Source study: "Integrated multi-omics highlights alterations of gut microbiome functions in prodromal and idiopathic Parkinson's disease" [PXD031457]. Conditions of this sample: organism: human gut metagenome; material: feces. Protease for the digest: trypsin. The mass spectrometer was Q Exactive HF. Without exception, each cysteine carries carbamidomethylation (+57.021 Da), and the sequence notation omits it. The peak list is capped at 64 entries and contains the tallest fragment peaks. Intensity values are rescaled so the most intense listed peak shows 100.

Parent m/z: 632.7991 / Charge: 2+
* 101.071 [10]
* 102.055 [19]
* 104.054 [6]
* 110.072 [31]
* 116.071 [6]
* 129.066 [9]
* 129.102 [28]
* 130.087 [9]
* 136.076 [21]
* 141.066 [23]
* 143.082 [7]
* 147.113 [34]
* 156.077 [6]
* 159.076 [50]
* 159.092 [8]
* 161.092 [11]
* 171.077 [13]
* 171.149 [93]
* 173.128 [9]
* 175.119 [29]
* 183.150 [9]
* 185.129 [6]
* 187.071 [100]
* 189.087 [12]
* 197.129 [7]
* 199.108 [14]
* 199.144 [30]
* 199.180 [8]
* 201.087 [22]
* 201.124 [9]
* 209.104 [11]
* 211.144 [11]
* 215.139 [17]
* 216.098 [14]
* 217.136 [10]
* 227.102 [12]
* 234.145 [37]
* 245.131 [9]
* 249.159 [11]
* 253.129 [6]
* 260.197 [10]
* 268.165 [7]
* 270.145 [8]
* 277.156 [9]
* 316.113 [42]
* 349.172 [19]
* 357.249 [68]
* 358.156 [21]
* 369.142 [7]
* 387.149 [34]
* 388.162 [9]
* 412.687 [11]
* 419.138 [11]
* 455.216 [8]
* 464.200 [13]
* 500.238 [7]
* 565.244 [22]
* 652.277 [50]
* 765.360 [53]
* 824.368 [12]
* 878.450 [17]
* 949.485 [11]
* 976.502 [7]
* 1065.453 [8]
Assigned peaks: 147.113 [y1 +K], 234.145 [y2 +S], 349.172 [y3 +D], 464.200 [y4 +D], 565.244 [y5 +T], 652.277 [y6 +S], 765.360 [y7 +I], 878.450 [y8 +I], 949.485 [y9 +A], 187.071 [b2 +GE], 316.113 [b3 +E], 387.149 [b4 +A], 500.238 [b5 +I], 129.102 [y1-H2O], 130.087 [y1-NH3], 369.142 [b4-H2O], 159.076 [a2], 161.092 [int ST-CO], 171.077 [int ST-H2O], 173.128 [int IS-CO], 185.129 [int AI], 189.087 [int ST], 201.087 [int EA], 201.124 [int IS], 419.138 [int STDD], 102.055 [imm(E)]
Putative peptide: GEEAIISTDDSK 0.99
PTMs: none; Formula: C51H85N13O24; Theoretical neutral mass: 1263.5830 Da; Precursor mass error: +0.5 ppm; Bond coverage: 10 of 11; Precursor neutral mass: 1263.584 Da; Residues whose order the peaks leave open: G1-E2